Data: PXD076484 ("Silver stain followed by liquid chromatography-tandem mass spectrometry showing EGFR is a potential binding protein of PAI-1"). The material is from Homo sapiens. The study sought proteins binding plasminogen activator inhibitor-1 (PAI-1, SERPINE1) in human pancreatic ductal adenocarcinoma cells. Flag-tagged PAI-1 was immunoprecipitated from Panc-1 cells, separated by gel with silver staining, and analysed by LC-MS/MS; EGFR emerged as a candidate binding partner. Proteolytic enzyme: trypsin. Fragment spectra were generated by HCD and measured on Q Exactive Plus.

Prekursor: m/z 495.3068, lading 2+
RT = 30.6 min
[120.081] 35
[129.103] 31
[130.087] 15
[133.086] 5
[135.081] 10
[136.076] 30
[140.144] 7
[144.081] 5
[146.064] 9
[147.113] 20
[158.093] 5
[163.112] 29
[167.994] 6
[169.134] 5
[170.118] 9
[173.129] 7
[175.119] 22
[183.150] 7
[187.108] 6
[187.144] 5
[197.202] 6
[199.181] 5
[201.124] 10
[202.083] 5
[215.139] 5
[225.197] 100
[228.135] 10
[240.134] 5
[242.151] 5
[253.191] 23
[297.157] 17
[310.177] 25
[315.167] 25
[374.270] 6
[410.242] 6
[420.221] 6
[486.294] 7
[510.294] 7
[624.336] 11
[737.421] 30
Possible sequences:
1. [Delta:H(2)C(2)]-LIINSLYK (confidence 85%)
PTMs: an acetaldehyde adduct on the N-terminus
Precursor mass error: +3.4 ppm
Matched intensity: 63%
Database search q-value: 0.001
Measured neutral mass: 988.599 Da
Order not shown by the fragments: L1-I2, S5-L6
Peak labels:
* 129.103 = y1-H2O
* 130.087 = y1-NH3
* 136.076 = immonium Y
* 147.113 = y1
* 173.129 = int. SL-CO
* 201.124 = int. SL
* 202.083 = int. NS
* 225.197 = a2
* 228.135 = int. IN
* 253.191 = b2
* 297.157 = int. INS-H2O
* 310.177 = y2
* 315.167 = int. INS
* 510.294 = y4
* 624.336 = y5
* 737.421 = y6